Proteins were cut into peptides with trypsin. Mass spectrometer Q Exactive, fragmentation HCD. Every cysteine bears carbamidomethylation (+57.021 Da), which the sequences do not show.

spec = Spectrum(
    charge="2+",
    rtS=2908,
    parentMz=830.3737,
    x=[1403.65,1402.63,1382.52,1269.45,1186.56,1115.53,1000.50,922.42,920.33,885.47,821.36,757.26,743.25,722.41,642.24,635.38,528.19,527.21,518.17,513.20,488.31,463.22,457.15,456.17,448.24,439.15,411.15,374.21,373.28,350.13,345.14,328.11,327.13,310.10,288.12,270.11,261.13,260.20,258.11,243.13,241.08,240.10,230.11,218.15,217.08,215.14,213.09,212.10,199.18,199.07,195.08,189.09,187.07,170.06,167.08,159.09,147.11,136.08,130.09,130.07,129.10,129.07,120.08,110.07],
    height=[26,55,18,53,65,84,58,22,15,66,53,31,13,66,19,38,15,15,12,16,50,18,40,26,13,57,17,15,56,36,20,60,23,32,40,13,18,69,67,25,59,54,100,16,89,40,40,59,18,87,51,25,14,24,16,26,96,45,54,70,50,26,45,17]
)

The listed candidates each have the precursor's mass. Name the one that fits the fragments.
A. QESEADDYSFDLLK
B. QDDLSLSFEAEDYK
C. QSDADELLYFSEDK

Answer: A (QESEADDYSFDLLK). For the b and y ions, the match counts are 13 for A, 1 for B and 1 for C.

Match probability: 0.99
Ions assigned: {"230.11": "a2", "147.11": "y1", "217.08": "internal-ES", "199.07": "internal-ES-H2O", "1115.53": "y9", "260.20": "y2", "258.11": "b2", "722.41": "y6", "885.47": "y7", "1186.56": "y10", "328.11": "b3-NH3", "241.08": "b2-NH3", "1000.50": "y8", "373.28": "y3", "1402.63": "y12", "130.09": "y1-NH3", "240.10": "b2-H2O", "1269.45": "b11-H2O", "821.36": "parent-H2O²⁺", "488.31": "y4", "129.10": "y1-H2O", "120.08": "F immonium", "136.08": "Y immonium", "457.15": "b4-NH3", "288.12": "internal-SEA", "635.38": "y5", "350.13": "internal-SFD", "757.26": "b7-H2O", "456.17": "b4-H2O", "189.09": "internal-ES-CO", "327.13": "b3-H2O", "345.14": "b3", "642.24": "b6-H2O", "463.22": "internal-SFDL", "513.20": "internal-DYSF", "920.33": "b8-H2O", "528.19": "b5-NH3", "527.21": "b5-H2O", "187.07": "internal-AD", "270.11": "internal-SEA-H2O"}